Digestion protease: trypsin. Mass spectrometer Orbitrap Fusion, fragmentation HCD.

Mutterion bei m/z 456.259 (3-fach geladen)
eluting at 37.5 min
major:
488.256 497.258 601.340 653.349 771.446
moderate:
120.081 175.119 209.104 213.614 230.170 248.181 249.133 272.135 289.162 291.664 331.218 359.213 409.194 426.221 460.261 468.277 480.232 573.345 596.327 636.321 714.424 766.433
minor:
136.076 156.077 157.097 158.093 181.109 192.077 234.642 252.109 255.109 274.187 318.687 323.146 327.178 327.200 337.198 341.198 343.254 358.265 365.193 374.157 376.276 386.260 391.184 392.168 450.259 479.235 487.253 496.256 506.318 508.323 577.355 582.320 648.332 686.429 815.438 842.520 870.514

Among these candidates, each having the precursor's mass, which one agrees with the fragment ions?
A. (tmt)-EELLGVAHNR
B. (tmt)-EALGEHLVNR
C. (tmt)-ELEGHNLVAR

Best fit: A
Matched fragment ions of the b and y series: 16 for A, 3 for B and 4 for C.

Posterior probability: 99%
Peak labels:
b2	488.256
b3	601.340
y6	653.349
y4	497.258
b5	771.446
a2	460.261
y3	426.221
a3	573.345
b1	359.213
y1	175.119
b4	714.424
tag ion	230.170
y3++	213.614
y2	289.162
internal-AH	209.104
y5	596.327
y4++	249.133
y2-NH3	272.135
y3-NH3	409.194
y4-NH3	480.232
y7	766.433
y6-NH3	636.321
a1	331.218
internal-HN	252.109
internal-AH-CO	181.109
internal-GVAH	365.193
a4	686.429
internal-AHN	323.146
b6	870.514
y6++	327.178
y1-NH3	158.093
internal-GV	157.097
a6	842.520
parent-H2O+++	450.259